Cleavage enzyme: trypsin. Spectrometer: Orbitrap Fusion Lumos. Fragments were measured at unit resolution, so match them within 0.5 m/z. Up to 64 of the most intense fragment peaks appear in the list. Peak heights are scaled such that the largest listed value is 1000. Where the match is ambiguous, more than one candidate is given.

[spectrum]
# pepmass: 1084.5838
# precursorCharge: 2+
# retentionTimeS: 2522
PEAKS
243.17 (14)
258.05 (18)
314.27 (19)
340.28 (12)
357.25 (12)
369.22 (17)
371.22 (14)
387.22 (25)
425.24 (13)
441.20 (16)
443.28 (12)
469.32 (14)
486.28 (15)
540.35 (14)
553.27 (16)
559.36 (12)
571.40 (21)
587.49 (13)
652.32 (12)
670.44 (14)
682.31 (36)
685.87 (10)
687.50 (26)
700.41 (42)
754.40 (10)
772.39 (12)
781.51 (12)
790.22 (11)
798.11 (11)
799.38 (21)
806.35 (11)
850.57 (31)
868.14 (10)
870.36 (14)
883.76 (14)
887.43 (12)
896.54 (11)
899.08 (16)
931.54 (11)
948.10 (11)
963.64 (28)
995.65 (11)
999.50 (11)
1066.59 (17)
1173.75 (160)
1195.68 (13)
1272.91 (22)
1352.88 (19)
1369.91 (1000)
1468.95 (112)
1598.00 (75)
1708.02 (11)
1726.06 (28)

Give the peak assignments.
- 687.50: y6+
- 850.57: y7+
- 963.64: y8+
- 1173.75: y10+
- 1272.91: y11+
- 1369.91: y12+
- 1468.95: y13+
- 1598.00: y14+
- 1726.06: y15+
- 571.40: b5+
- 700.41: b6+
- 799.38: b7+
- 682.31: b6-H2O+

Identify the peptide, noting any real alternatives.
1. EALEQEVPVPIIYQALAER, very high, 99%

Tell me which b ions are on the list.
b5, b6 and b7.

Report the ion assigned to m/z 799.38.
The ion observed at m/z 799.38 is b7+. It represents the first 7 residues (EALEQEV), charge 1+.

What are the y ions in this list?
y6, y7, y8, y10, y11, y12, y13, y14 and y15.